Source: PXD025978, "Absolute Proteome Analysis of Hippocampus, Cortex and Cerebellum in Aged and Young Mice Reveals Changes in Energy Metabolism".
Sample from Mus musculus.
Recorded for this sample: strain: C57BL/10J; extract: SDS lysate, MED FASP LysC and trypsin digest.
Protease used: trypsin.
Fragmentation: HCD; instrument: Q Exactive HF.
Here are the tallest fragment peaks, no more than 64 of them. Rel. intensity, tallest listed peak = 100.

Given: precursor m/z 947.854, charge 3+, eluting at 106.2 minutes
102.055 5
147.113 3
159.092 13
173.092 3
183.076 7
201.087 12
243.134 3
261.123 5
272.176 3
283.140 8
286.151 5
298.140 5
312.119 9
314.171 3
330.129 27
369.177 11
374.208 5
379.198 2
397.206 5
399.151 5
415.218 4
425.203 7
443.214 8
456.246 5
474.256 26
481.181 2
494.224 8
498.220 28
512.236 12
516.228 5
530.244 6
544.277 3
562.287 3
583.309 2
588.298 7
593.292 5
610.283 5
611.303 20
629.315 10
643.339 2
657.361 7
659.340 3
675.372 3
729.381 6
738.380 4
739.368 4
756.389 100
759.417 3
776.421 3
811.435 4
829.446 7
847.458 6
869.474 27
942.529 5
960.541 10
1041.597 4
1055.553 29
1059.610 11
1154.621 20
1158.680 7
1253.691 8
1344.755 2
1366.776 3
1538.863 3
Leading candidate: EAEISVPYLTSITALVVWLPANPTEK [very strong, 99%]
Modified residues: none | Elemental formula: C132H209N29O40 | Bonds covered: 16 of 25 | Protein match: Microtubule-associated protein 1A (Map1a, Q9QYR6) | Location: 236-261 | Protein's organism: Mus musculus
Assignments: 756.389 is y_7, 1055.553 is y_9, 330.129 is b_3, 869.474 is y_8, 474.256 is y_4, 611.303 is b_6-H2O, 1154.621 is y_10, 159.092 is W immonium, 201.087 is b_2, 512.236 is b_5-H2O, 629.315 is b_6, 312.119 is b_3-H2O, 1253.691 is y_11, 443.214 is b_4, 283.140 is internal-PAN, 588.298 is y_5, 183.076 is b_2-H2O, 425.203 is b_4-H2O, 530.244 is b_5, 261.123 is internal-PY, 456.246 is y_4-H2O, 102.055 is a_1, 610.283 is internal-PANPTE, 374.208 is internal-PYL, 738.380 is y_7-H2O, 415.218 is a_4, 739.368 is y_7-NH3, 173.092 is a_2, 1366.776 is y_12, 675.372 is y_12-NH3++, 243.134 is internal-EI, 314.171 is internal-AEI, 1538.863 is y_14, 147.113 is y_1, 562.287 is internal-PYLTS, 659.340 is y_6